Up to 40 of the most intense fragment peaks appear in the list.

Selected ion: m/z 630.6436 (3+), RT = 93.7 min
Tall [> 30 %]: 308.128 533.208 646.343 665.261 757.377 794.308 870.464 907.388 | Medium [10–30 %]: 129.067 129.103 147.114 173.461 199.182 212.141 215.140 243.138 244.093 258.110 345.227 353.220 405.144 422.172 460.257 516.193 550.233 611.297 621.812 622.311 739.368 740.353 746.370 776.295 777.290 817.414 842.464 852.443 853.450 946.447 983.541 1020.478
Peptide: KLEEEQIILEDQNC[Carboxymethyl]K (0.99)
Calculated mass: 1888.9088 Da
Mass error: +0.1 ppm
Bond coverage: 9 of 14
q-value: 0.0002
Protein: Myosin-9 (MYH9, P35579)
Neutral mass: 1888.909 Da
Residues whose order the peaks leave open: K1-Q6
Assignments: 907.388 (y7); 870.464 (b7); 757.377 (b6); 794.308 (y6); 665.261 (y5); 533.208 (y4-NH3); 308.128 (y2); 422.172 (y3); 1020.478 (y8); 739.368 (b6-H2O); 740.353 (b6-NH3); 842.464 (a7); 244.093 (int(DQ)); 983.541 (b8); 129.103 (y1-H2O); 405.144 (y3-NH3); 215.140 (int(LE-CO)); 243.138 (int(LE)); 550.233 (y4); 776.295 (y6-H2O); 353.220 (b3-H2O); 622.311 (y10-H2O 2+); 147.114 (y1); 852.443 (b7-H2O); 258.110 (int(EQ))

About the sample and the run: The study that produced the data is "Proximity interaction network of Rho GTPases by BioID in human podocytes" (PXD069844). This one is from Homo sapiens. BioID proximity labelling in immortalized human podocytes with BirA-tagged RhoA, Rac1 and Cdc42 baits. Baits cover wild-type, nucleotide-free and constitutively active forms to map interactors of each nucleotide state. Experimental condition: material: immortalized podocytes, streptavidin pulldown; treatment: BioID bait Cdc42; genotype: nucleotide-free mutant. Protein digestion was performed with trypsin. The mass spectrometer was Orbitrap Fusion.